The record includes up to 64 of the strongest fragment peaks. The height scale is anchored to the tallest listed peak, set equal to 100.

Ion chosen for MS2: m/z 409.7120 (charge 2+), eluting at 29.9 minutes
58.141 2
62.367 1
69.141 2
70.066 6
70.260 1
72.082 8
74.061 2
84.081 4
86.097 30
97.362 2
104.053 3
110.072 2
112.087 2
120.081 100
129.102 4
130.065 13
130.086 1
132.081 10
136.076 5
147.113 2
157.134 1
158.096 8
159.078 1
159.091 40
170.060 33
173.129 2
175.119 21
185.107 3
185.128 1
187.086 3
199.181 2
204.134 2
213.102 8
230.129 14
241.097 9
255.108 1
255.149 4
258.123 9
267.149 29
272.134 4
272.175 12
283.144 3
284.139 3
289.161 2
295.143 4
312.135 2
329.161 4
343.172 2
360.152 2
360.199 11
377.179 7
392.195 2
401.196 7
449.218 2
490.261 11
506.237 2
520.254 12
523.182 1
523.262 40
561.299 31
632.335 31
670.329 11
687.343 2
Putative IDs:
  WAALSDR	99%
Modified residues: none
Calculated monoisotopic mass: 817.4083 Da
Error: +1.5 ppm
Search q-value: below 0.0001
Source protein: Aminopyrimidine aminohydrolase (Pden_0035, A1AY08)
Protein positions: 201-207
Species: Paracoccus denitrificans
Observed mass: 817.409 Da
Residues the ladder does not order: S5-D6
Labelled peaks: y1 = 175.119, y3 = 377.179, y4 = 490.261, y5 = 561.299, y6 = 632.335, b2 = 258.123, b3 = 329.161, y2-H2O = 272.134, y3-NH3 = 360.152, a2 = 230.129, parent-NH3++ = 401.196, imm L/I = 86.097, imm R-NH3 = 112.087, imm W = 159.091

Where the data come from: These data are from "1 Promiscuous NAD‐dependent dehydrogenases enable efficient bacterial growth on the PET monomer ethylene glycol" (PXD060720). Origin (species): Paracoccus denitrificans SD1. Sample details: material: cells. The sample was digested using trypsin. Instrument = Orbitrap Exploris 480; fragmentation = HCD.